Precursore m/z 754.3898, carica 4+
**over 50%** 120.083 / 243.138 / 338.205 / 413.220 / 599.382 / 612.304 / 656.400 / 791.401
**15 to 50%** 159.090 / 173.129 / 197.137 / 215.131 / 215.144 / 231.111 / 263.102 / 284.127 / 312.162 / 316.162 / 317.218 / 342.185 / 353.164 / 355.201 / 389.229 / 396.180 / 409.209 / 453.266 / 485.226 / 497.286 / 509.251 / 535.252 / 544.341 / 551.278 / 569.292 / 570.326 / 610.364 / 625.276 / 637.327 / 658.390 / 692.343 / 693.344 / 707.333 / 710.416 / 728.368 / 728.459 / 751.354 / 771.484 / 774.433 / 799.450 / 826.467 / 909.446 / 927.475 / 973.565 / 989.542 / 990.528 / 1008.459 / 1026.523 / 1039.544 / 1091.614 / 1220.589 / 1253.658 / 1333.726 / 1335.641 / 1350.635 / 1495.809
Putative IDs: {"EILAPSVNVDPVVWNQYTSMLNGGLAVK": "good"}
Mods: none; Molecular formula: C136H216N34O41S; Intensity explained: 20%; Bond coverage: 9 of 27; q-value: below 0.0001; Source protein: Sal-like protein 4 (SALL4, Q9UJQ4); Residues: 956-983; Measured neutral mass: 3013.530 Da; Order not shown by the fragments: E1-I2, L3-V7, N8-V13, W14-Q16, Y17-T18, S19-M20, G23-L25, A26-K28
Labelled peaks:
m/z 159.09: Imm-W
m/z 243.14: b2
m/z 317.22: y3
m/z 338.21: b3-H2O
m/z 544.34: y6
m/z 658.39: y7
m/z 710.42: b7
m/z 771.48: y8
m/z 989.54: y10
m/z 1253.66: y12
m/z 1333.73: b13

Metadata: Origin (species): Homo sapiens. Peptides were produced with trypsin as the protease. These spectra were measured on TripleTOF 5600.